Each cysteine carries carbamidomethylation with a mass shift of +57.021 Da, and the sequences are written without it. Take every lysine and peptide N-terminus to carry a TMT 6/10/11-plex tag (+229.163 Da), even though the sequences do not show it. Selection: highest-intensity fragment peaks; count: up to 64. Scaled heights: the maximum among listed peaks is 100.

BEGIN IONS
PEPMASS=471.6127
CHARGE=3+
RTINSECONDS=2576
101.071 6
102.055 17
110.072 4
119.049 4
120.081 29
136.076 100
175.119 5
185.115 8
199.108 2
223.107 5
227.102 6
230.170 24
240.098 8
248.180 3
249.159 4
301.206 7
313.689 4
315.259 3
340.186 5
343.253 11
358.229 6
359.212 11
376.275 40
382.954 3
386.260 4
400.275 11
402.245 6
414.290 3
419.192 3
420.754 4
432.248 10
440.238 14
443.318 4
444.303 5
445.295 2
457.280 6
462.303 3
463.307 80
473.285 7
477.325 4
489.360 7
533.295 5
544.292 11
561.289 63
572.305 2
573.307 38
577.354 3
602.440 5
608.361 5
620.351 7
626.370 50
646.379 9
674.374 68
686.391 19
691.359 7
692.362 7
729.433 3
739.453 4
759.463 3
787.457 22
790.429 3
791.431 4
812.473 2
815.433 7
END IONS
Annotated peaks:
* 376.275 = y1
* 463.307 = y2
* 626.370 = y3
* 313.689 = y3^2
* 739.453 = y4
* 301.206 = b1
* 432.248 = b2
* 561.289 = b3
* 674.374 = b4
* 787.457 = b5
* 445.295 = y2-18
* 608.361 = y3-18
* 533.295 = a3
* 646.379 = a4
* 759.463 = a5
* 102.055 = immonium E
* 136.076 = immonium Y
* 230.170 = tag ion
Interpretation: AMELLYSK
Estimated confidence: very strong
Calculated monoisotopic mass: 1411.8151 Da | Precursor error: +0.8 ppm | Bonds covered: 7 of 7 | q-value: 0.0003 | Protein: Trigger factor (tig, A0A6P1ZGE1) | Location: 415-422 | Species: Oceanidesulfovibrio marinus | Residues whose order the peaks leave open: none

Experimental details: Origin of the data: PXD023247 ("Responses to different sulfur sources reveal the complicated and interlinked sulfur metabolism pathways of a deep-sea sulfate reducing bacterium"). Sample from Oceanidesulfovibrio marinus. Sample details: run type: fraction series; strain: CS1; material: cells. The sample was digested using trypsin. Recorded with HCD fragmentation (instrument: Q Exactive Plus).